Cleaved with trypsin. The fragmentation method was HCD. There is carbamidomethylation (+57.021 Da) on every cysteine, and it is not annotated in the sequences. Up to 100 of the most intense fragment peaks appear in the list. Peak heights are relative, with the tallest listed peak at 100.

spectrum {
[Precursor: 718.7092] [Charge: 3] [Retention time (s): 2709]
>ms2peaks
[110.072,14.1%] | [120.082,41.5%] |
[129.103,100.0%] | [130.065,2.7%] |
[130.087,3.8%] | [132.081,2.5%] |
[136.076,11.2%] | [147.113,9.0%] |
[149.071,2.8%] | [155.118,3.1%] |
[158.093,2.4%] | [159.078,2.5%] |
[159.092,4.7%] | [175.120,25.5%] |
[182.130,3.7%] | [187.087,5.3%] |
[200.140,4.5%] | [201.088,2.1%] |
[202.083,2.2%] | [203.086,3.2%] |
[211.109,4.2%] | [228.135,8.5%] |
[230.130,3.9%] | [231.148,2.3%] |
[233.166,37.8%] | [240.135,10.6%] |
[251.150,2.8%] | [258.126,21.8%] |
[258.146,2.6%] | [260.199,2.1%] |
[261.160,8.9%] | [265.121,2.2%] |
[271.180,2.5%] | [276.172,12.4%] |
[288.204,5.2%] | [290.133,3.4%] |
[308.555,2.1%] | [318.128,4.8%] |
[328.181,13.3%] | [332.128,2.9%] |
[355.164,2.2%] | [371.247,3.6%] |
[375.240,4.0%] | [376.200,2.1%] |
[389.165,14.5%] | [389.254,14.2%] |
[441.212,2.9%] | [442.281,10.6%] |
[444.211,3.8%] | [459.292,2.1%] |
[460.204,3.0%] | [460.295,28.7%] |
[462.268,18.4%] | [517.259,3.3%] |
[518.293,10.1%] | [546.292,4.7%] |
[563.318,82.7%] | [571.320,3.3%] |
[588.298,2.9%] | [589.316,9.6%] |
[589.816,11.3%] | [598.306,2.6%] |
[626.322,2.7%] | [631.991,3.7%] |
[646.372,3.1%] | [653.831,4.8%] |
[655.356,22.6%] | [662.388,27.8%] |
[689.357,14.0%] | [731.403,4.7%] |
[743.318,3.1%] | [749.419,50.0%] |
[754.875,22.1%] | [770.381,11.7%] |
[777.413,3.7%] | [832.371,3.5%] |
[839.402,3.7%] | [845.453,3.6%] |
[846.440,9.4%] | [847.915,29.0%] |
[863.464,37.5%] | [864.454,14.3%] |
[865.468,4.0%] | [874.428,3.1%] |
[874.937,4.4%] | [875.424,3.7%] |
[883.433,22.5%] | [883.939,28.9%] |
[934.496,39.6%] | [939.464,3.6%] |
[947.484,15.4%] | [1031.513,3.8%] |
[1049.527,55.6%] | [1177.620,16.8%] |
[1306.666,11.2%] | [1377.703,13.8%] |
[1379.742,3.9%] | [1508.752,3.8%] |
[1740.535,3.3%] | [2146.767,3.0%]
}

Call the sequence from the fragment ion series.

The 3+ precursor ion, m/z 718.7092, has neutral mass 2153.106 Da.

From the C-terminus, the y series, with water plus one proton (19.018) as its origin:
y1 175.120: +156.102 = R
y2 288.204: +113.084 = L/I
y3 375.240: +87.036 = S
y4 462.268: +87.028 = S
y5 563.318: +101.050 = T
y6 662.388: +99.070 = V
y7 749.419: +87.031 = S
y8 863.464: +114.045 = N
y9 934.496: +71.032 = A
y10 1049.527: +115.031 = D
y11 1177.620: +128.093 = K
y12 1306.666: +129.046 = E
y13 1377.703: +71.037 = A
y14 1508.752: +131.049 = M
From the last y ion to the intact peptide (MH+): 645.36 = a gap of unknown composition

The b ions, taken from the N-terminus, build up from a proton (1.007):
b2 261.160: +260.153 = a gap that may be F + L/I (this step gives no order)
b3 389.254: +128.094 = K
b4 460.295: +71.041 = A
b5 646.372: +186.077 = W
b6 777.413: +131.041 = M

Partial sequence: [260.153]KAWMAEKDANSVTSSLR. I and L are not distinguished.

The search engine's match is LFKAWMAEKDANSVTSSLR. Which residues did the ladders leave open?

The gap of 260.153 is LF, calculated 260.152.
The peptide's calculated mass is 2153.094 Da.

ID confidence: secure, 99%
Assignments: {"y1": 175.120, "y2": 288.204, "y3": 375.240, "y4": 462.268, "y5": 563.318, "y6": 662.388, "y7": 749.419, "y8": 863.464, "y9": 934.496, "y10": 1049.527, "y11": 1177.620, "y11++": 589.316, "y12": 1306.666, "y12++": 653.831, "y13": 1377.703, "y13++": 689.357, "y14": 1508.752, "y14++": 754.875, "y15++": 847.915, "y16++": 883.433, "y17++": 947.484, "y17+++": 631.991, "b2": 261.160, "b3": 389.254, "b4": 460.295, "b5": 646.372, "b6": 777.413, "y1-NH3": 158.093, "y2-NH3": 271.180, "y5-NH3": 546.292, "y7-H2O": 731.403, "y8-H2O": 845.453, "y8-NH3": 846.440, "y10-H2O": 1031.513, "y15-NH3++": 839.402, "y16-H2O++": 874.428, "b3-H2O": 371.247, "b4-H2O": 442.281, "a2": 233.166, "int(KA)": 200.140, "int(AE)": 201.088, "int(NS)": 202.083, "int(MA)": 203.086, "int(AW-CO)": 230.130, "int(EK-H2O)": 240.135, "int(AW)": 258.126, "int(EK)": 258.146, "int(FK)": 276.172, "int(WM-CO)": 290.133, "int(WM)": 318.128, "int(MAE)": 332.128, "int(AWM)": 389.165, "int(AEKD)": 444.211, "int(AWMA)": 460.204, "int(KAWM)": 517.259, "immonium F": 120.082, "immonium W": 159.092, "y11++ 13C": 589.816, "y16-H2O++ 13C": 874.937, "y16++ 13C": 883.939}